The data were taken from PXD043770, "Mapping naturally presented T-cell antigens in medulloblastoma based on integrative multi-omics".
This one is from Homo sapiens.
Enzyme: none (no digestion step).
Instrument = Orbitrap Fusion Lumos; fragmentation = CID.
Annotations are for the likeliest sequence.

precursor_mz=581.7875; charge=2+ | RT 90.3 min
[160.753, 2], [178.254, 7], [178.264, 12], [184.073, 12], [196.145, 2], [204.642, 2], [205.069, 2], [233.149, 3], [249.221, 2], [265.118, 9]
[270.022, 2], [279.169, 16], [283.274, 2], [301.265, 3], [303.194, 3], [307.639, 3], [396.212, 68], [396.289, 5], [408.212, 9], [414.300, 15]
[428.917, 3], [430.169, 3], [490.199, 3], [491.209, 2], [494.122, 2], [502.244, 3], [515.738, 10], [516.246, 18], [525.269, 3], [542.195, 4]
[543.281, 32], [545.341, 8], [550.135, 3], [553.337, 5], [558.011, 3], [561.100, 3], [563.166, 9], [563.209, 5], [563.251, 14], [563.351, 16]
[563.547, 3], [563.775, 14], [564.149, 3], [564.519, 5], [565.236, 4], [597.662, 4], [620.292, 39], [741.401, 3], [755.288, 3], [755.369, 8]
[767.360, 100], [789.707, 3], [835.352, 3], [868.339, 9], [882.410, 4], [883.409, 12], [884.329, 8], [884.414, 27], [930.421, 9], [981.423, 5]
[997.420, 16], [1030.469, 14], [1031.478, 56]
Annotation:
mz,ion
233.149,y_2
396.212,y_3
543.281,y_4
620.292,b_5
767.360,b_6
930.421,b_7
1031.478,b_8
525.269,y_4-H2O
265.118,internal-YT
Peptide candidates:
1. VYDELFYTL, probability 0.99
PTMs: none; Error: +0.9 ppm; Explained intensity: 47%; Cleavages seen: 4 of 8; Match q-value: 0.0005; From protein: EH domain-containing protein 4 (EHD4, Q9H223); Location: 450-458; Precursor neutral mass: 1161.560 Da